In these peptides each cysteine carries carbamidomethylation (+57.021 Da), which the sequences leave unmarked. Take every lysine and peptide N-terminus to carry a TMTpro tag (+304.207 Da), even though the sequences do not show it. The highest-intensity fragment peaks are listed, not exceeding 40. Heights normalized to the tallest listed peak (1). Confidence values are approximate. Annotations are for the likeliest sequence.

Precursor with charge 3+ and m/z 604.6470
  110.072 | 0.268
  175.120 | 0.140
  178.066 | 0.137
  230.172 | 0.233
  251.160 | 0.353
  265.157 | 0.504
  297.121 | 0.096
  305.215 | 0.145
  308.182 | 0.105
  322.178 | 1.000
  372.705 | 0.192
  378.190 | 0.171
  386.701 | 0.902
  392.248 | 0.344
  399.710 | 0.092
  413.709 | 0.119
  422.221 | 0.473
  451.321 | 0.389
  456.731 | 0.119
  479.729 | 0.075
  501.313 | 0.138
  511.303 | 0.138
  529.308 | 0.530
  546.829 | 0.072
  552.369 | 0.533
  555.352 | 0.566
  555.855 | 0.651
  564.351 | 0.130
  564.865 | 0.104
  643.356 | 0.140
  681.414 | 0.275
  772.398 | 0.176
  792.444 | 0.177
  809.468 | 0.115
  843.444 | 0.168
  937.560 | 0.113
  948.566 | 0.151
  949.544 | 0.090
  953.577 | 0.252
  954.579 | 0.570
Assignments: 451.321 (y1), 552.369 (y2), 681.414 (y3), 809.468 (y4), 392.248 (b1), 529.308 (b2), 265.157 (b2 2+), 643.356 (b3), 322.178 (b3 2+), 772.398 (b4), 386.701 (b4 2+), 843.444 (b5), 422.221 (b5 2+), 792.444 (y4-NH3), 511.303 (b2-H2O), 378.190 (b4-NH3 2+), 413.709 (b5-NH3 2+), 501.313 (a2), 110.072 (Imm-H), 305.215 (tag ion)
Proposed peptide: SHNEACQETK
Assignment confidence: near certain
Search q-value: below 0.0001
Organism: Mus musculus
Residues whose order the peaks leave open: none

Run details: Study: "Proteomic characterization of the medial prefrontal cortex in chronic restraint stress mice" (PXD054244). The origin of the sample is Mus musculus. Recorded for this sample: material: medial prefrontal cortex. Digestion protease: trypsin. The peptides were measured on Orbitrap Fusion Lumos.